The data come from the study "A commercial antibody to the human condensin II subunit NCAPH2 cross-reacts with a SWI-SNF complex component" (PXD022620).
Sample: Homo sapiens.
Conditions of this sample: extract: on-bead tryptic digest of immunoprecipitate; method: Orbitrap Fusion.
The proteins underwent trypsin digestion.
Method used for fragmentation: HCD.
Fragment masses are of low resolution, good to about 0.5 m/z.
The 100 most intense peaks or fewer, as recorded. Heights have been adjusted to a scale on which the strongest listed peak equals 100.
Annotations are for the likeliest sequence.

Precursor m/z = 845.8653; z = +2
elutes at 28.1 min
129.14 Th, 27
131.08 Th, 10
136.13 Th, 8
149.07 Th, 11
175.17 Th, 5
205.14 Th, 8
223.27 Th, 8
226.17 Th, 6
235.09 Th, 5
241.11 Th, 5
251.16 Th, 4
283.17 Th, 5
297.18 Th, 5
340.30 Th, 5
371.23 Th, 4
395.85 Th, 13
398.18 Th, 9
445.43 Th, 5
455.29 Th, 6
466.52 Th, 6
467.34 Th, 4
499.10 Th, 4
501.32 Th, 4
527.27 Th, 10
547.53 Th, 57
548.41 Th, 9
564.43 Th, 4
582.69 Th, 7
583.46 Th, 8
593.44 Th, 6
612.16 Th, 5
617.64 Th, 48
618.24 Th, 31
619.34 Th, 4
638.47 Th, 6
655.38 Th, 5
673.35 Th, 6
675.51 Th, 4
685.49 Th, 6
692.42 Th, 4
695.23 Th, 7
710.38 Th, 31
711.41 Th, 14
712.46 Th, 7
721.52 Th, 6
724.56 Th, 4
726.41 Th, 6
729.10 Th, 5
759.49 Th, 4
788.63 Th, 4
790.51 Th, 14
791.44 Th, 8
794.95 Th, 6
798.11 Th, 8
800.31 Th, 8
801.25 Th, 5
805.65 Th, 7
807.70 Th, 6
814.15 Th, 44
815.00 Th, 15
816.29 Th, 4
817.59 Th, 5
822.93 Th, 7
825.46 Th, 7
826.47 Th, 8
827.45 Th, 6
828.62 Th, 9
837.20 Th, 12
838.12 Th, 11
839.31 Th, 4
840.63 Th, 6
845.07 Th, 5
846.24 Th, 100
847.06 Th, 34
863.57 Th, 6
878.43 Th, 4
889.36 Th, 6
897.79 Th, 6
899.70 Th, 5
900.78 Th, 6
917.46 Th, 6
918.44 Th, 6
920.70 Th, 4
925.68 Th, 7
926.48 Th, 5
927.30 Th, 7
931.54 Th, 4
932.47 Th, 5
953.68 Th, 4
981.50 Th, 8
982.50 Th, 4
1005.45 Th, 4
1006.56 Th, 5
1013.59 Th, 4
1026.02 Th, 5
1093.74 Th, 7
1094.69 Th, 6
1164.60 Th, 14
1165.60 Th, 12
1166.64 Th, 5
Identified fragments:
y1: 175.17
y6: 710.38
y7: 825.46
y10: 1164.60
y12^2+: 729.10
b2: 235.09
b3: 398.18
b4: 527.27
b8: 981.50
y6-18: 692.42
a4: 499.10
precursor-18^2+: 837.20
imm(Y): 136.13
y6 13C: 711.41
b8 13C: 982.50
y10 13C: 1165.60
First choice: M[Oxidation]SYEPNKDPYGSMR [0.90]
PTMs: oxidation on M1; Chemical formula: C71H107N19O25S2; Calculated monoisotopic mass: 1689.7127 Da; Error: +2.0 ppm; Explained intensity: 15%; Precursor neutral mass: 1689.716 Da; Order taken from the database: M1-S2, P5-K7, P9-M13